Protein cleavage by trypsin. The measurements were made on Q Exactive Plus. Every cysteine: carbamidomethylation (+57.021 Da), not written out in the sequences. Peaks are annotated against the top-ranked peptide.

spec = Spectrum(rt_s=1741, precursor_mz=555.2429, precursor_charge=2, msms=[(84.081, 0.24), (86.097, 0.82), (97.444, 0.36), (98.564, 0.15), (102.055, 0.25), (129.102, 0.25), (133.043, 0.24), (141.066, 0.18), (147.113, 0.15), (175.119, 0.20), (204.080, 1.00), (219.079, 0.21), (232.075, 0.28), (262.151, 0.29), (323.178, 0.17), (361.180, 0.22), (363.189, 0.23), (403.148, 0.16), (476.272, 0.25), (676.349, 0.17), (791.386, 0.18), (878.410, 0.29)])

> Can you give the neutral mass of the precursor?
1108.471 Da; that is (m/z − 1.00728) times 2.

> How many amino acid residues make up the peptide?
Peptide length = 10 residues.

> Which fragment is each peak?
- 147.113: y1
- 363.189: y3
- 476.272: y4
- 676.349: y6
- 791.386: y7
- 878.410: y8
- 232.075: b2
- 129.102: y1-H2O
- 133.043: a1
- 204.080: a2
- 403.148: internal SDAE
- 84.081: Imm-K-NH3
- 86.097: Imm-L/I
- 102.055: Imm-E

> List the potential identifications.
CASDAEISEK - near certain

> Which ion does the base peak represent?
Peak m/z 204.080 -> a2: the first 2 residues (CA), charge 1+, minus CO.

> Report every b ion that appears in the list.
b2.

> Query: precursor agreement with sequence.
Error +0.5 ppm vs. calculated m/z 555.2426.